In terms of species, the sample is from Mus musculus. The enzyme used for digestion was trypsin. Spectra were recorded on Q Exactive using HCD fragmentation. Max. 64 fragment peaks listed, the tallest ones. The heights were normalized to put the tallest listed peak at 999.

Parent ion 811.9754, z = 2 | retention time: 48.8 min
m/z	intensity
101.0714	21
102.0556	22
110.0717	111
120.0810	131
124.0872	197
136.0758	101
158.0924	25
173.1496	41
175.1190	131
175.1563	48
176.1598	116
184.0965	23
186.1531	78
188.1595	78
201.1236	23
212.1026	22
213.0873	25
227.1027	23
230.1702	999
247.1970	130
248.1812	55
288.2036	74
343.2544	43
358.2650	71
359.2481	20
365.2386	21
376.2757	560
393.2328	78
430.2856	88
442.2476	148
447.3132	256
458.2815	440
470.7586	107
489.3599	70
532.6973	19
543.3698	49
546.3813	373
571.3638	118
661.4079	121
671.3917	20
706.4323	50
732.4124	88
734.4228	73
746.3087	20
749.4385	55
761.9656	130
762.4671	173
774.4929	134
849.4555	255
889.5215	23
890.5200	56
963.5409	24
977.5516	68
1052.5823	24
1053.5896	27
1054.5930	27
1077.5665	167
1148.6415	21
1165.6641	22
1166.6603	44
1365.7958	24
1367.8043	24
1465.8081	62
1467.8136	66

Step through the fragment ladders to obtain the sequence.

The precursor at m/z 811.9754 with charge 2+ has a neutral mass of 1621.936 Da.

The y ions, taken from the C-terminus, build up from water plus a proton (19.018):
y1 376.2757: +357.2579 = K(+229.16)
y2 447.3132: +71.0375 = A
y3 546.3813: +99.0681 = V
y4 661.4079: +115.0266 = D
y5 774.4929: +113.0850 = L/I
y6 889.5215: +115.0286 = D
y7 1052.5823: +163.0608 = Y
y8 1165.6641: +113.0818 = L/I
Subtract the last y ion from the whole peptide (MH+): 457.28 = a mass that would fit D + L/I, or E + V, after taking off the terminal +229.16

b series | from N-terminus | start H+ (1.007):
b? 458.2815: +457.2742 = a mass that would fit D + L/I, or E + V, or M + P, after taking off the terminal +229.16
b? 571.3638: +113.0823 = L/I
b? 734.4228: +163.0590 = Y
b? 849.4555: +115.0327 = D
b? 1077.5665: +228.1110 = a mass that would fit D + L/I, or E + V, or M + P
From the last b ion to the whole peptide (MH+, less water): 527.37 = a stretch that the mass alone does not identify

Result: {457.2742}LYDLDVAK[+229.1629], incomplete where a mass is shown. Each L may be isoleucine.

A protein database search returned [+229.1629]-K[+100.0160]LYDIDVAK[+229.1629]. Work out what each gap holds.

[+229.1629]-K[+100.0160] weighs 457.274, for the gap of 457.2742.
Its calculated mass is 1621.933 Da, and the precursor gives 1621.936.

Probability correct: 0.90
Assigned peaks:
376.2757 → y1+
447.3132 → y2+
546.3813 → y3+
661.4079 → y4+
774.4929 → y5+
889.5215 → y6+
1052.5823 → y7+
1165.6641 → y8+
458.2815 → b1+
571.3638 → b2+
734.4228 → b3+
849.4555 → b4+
1077.5665 → b6+
358.2650 → y1-H2O+
359.2481 → y1-NH3+
1148.6415 → y8-NH3+
430.2856 → a1+
543.3698 → a2+
706.4323 → a3+
136.0758 → Imm-Y
230.1702 → tag ion
1053.5896 → y7+ 13C
1054.5930 → y7+ 13C2